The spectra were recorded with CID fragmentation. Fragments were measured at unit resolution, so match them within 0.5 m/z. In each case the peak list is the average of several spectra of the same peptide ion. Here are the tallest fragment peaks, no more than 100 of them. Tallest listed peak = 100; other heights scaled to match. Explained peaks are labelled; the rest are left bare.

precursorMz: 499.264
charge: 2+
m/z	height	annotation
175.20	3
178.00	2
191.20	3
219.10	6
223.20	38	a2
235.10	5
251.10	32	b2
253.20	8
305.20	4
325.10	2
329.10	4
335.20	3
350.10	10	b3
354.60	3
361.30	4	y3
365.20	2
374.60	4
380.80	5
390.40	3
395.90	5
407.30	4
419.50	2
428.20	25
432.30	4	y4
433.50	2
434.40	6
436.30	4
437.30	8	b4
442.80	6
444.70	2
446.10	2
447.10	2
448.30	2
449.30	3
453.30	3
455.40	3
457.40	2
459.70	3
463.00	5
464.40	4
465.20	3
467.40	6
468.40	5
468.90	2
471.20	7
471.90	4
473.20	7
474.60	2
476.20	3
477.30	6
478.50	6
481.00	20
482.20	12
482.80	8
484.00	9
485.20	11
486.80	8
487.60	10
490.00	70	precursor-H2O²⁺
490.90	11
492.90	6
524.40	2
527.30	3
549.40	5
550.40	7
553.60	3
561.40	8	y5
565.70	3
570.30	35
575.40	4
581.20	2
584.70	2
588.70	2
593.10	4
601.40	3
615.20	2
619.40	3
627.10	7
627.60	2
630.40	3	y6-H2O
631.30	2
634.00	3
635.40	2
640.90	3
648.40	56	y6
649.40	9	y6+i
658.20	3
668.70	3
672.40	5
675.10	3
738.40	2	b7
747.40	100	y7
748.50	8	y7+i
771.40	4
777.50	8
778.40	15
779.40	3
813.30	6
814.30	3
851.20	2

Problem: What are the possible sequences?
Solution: SYVSEATLK [99%]

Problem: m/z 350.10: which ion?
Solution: That peak, m/z 350.10, is b3: the first 3 residues (SYV), charge 1+.

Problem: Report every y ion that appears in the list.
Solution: y3, y4, y5, y6 and y7.